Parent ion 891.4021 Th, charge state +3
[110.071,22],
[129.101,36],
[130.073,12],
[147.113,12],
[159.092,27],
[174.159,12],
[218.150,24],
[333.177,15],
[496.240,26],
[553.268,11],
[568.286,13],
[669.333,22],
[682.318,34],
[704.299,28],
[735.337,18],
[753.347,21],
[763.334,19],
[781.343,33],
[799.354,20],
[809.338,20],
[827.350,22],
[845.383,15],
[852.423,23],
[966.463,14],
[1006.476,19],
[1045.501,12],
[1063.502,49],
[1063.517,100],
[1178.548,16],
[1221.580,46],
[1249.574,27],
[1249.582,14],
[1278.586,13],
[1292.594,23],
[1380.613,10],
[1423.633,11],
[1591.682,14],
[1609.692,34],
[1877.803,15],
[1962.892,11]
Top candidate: PSVHFTP(+15.99)SHGWMNDPNGLWYDAK (fairly confident); or PSVHFTPSH(+15.99)GWMNDPNGLWYDAK (doubtful)
Molecular formula: C122H166N32O35S; Error: -2.6 ppm; Measured neutral mass: 2671.184 Da; Residues whose order the peaks leave open: P1-F5, P7-H9
Annotation for the leading candidate:
- 110.071: Imm-H
- 129.101: y1-H2O
- 147.113: y1
- 159.092: Imm-W
- 218.150: y2
- 333.177: y3
- 496.240: y4
- 568.286: b5
- 669.333: b6
- 682.318: y5
- 852.423: y7
- 966.463: y8
- 1006.476: b9
- 1063.502: b10
- 1063.517: y9
- 1178.548: y10
- 1221.580: a11
- 1249.574: b11
- 1292.594: y11
- 1380.613: b12
- 1423.633: y12
- 1591.682: b14-H2O
- 1609.692: b14
- 1877.803: b17

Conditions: For digestion, trypsin was used.